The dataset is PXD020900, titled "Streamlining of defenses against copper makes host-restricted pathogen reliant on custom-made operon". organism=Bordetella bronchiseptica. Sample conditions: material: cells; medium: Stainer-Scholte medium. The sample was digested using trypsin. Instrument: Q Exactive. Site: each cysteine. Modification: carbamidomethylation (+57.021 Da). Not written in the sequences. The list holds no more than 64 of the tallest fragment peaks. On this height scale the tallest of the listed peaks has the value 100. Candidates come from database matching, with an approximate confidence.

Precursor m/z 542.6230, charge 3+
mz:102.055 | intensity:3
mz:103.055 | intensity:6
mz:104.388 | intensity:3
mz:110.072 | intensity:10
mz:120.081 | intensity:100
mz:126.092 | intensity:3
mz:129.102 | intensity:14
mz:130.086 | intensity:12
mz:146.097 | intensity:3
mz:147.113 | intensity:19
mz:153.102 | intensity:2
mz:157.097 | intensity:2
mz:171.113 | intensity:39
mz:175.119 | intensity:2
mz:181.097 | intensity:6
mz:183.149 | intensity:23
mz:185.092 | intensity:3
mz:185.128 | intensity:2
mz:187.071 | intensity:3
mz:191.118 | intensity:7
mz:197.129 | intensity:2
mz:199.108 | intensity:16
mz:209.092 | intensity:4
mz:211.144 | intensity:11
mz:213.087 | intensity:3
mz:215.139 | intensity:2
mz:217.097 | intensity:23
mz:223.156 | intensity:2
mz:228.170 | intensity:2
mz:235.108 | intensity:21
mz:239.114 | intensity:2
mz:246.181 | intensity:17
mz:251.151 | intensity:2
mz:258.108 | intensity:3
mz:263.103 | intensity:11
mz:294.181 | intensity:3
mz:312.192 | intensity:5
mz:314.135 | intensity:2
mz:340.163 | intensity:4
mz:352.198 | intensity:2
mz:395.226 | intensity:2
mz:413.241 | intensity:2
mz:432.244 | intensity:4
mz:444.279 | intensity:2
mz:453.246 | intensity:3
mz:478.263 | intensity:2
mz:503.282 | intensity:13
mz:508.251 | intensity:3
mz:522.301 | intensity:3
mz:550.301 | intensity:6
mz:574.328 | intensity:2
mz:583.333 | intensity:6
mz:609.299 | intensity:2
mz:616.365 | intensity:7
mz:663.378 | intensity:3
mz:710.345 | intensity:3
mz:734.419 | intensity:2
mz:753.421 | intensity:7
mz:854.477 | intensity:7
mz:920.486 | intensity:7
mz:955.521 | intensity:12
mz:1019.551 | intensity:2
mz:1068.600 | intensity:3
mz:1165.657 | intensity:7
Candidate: FDPTPLTTHIAGEVK (confidence 99%)
Molecular formula: C74H116N18O23 | Precursor mass error: +0.7 ppm | Bonds covered: 11 of 14 | Precursor neutral mass: 1624.847 Da
Assigned peaks:
102.055: imm. E
110.072: imm. H
120.081: imm. F
129.102: y1-H2O
130.086: y1-NH3
147.113: y1
171.113: int. PT-CO
181.097: int. PT-H2O
183.149: int. PL-CO
185.092: int. DP-CO
185.128: int. IA
187.071: int. GE
197.129: int. LT-H2O
199.108: int. PT
211.144: int. PL
213.087: int. DP
215.139: int. LT
223.156: int. HI-CO
228.170: y2-H2O
235.108: a2
239.114: int. TH
246.181: y2
251.151: int. HI
258.108: int. AGE
263.103: b2
294.181: int. TPL-H2O
312.192: int. TPL
314.135: int. DPT
340.163: int. TTH
352.198: int. THI
413.241: int. TPLT
432.244: y4
453.246: int. LTTH
478.263: y9++
503.282: y5
550.301: int. PLTTH
574.328: y11-H2O++
583.333: y11++
616.365: y6
663.378: int. PLTTHI
753.421: y7
854.477: y8
955.521: y9
1068.600: y10
1165.657: y11